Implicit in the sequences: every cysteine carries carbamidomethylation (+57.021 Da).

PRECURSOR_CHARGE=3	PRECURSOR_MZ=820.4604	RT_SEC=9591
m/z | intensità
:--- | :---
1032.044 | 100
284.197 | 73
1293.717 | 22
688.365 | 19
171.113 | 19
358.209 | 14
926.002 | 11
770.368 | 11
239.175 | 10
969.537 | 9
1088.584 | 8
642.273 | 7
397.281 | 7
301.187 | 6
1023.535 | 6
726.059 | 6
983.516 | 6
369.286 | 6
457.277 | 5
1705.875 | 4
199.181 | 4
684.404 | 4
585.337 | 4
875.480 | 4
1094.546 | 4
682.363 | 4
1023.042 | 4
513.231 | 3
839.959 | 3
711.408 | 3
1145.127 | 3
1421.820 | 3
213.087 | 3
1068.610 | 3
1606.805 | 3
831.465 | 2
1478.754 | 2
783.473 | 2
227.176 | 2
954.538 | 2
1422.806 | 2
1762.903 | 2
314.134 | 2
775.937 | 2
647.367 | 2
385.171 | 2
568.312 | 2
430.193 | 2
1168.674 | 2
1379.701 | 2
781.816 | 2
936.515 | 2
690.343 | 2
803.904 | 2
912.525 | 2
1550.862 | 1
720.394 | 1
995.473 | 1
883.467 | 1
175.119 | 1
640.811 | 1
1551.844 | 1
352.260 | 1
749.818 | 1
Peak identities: 301.187 y3 +PGK, 358.209 y4 +G, 457.277 y5 +V, 585.337 y6 +Q, 684.404 y7 +V, 783.473 y8 +V, 912.525 y9 +E, 969.537 y10 +G, 1068.610 y11 +V, 1293.717 y13 +PQ, 647.367 y13^2, 1421.820 y14 +K, 711.408 y14^2, 1550.862 y15 +E, 775.937 y15^2, 875.480 y17^2 +AK, 926.002 y18^2 +T, 983.516 y19^2 +D, 1032.044 y20^2 +P, 1088.584 y21^2 +L, 1145.127 y22^2 +L, 171.113 b2 +GI, 284.197 b3 +L, 397.281 b4 +L, 568.312 y6-NH3, 831.465 y16-NH3^2, 1023.042 y20-H2O^2, 1023.535 y20-NH3^2, 369.286 a4, 199.181 internal-IL-CO, 213.087 internal-PD, 227.176 internal-IL, 314.134 internal-PDT, 385.171 internal-PDTA
Likeliest peptide: GILLPDTAKEKPQVGEVVQVGPGK
ID confidence: 90%
Modified residues: none | Molecular formula: C110H187N29O34 | Monoisotopic mass: 2458.3795 Da | Precursor error: -8.2 ppm | Bonds covered: 18 of 23 | Neutral mass: 2458.359 Da | Specificity: one end was not made by the enzyme | Order taken from the database: G1-I2, A8-K9, P12-Q13, P22-K24

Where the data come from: Sample details: organism: Synechococcus; treatment: cyanophage infection. Proteins were digested with trypsin. The fragmentation method was HCD, and the measurements were made on Q Exactive.